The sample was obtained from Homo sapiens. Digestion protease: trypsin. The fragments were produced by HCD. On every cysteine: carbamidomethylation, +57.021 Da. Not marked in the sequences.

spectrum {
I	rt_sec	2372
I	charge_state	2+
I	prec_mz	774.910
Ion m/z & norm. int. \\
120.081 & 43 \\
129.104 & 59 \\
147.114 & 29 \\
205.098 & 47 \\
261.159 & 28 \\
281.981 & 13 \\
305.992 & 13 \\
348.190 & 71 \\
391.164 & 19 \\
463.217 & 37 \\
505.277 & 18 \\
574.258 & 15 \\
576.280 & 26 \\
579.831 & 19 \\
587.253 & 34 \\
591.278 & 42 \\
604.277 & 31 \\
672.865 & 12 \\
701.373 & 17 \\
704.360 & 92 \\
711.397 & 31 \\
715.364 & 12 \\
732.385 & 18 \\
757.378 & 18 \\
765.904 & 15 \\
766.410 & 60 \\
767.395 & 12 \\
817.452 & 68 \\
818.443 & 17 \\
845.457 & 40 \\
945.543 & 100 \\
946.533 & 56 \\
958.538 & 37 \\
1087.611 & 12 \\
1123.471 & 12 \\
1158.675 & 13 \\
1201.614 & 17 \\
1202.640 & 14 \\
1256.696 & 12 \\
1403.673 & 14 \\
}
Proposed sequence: FGADNVKIIQDSNK (high)
Calculated mass: 1547.7944 Da
Intensity explained: 70%
Protein: Dedicator of cytokinesis protein 10 (DOCK10, Q96BY6)
Protein positions: 1921-1934
Observed mass: 1547.805 Da
Stretches of unproven order: A3-D4, N5-V6
Peaks accounted for: 147.11 = y1 | 261.16 = y2 | 348.19 = y3 | 463.22 = y4 | 591.28 = y5 | 704.36 = y6 | 817.45 = y7 | 945.54 = y8 | 579.83 = y10²⁺ | 672.87 = y12²⁺ | 701.37 = y13²⁺ | 205.10 = b2 | 391.16 = b4 | 604.28 = b6 | 845.46 = b8 | 958.54 = b9 | 129.10 = y1-H2O | 587.25 = b6-NH3 | 576.28 = a6 | 765.90 = precursor-H2O²⁺ | 120.08 = immonium F